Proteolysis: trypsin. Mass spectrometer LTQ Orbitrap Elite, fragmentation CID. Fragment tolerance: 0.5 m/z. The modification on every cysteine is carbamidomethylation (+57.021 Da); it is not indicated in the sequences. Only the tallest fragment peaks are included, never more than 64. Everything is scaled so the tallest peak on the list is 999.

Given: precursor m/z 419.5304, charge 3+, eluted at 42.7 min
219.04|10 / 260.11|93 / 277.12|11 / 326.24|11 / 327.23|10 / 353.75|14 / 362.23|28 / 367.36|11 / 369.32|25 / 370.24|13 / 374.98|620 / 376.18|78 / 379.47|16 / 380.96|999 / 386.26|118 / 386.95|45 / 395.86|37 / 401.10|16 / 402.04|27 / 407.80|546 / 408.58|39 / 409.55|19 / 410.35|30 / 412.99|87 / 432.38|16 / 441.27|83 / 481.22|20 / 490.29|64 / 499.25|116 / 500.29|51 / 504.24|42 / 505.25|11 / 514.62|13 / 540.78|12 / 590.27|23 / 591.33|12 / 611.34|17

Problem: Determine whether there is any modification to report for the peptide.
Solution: Yes, it has phosphorylation on S5.

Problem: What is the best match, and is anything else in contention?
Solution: EQKLS[+79.9663]TDDLK
Certainty: 0.95

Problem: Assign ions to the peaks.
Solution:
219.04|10 none / 260.11|93 y2 / 277.12|11 none / 326.24|11 none / 327.23|10 none / 353.75|14 none / 362.23|28 none / 367.36|11 none / 369.32|25 none / 370.24|13 none / 374.98|620 y3 / 376.18|78 y3 M+1 / 379.47|16 none / 380.96|999 none / 386.26|118 b3 / 386.95|45 none / 395.86|37 none / 401.10|16 none / 402.04|27 none / 407.80|546 none / 408.58|39 none / 409.55|19 none / 410.35|30 none / 412.99|87 none / 432.38|16 none / 441.27|83 none / 481.22|20 none / 490.29|64 none / 499.25|116 b4 or b8²⁺ / 500.29|51 none / 504.24|42 none / 505.25|11 none / 514.62|13 none / 540.78|12 none / 590.27|23 none / 591.33|12 none / 611.34|17 none

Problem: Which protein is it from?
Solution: Sodium channel regulatory subunit beta-2 (Scn2b, Q56A07), residues 188 to 197.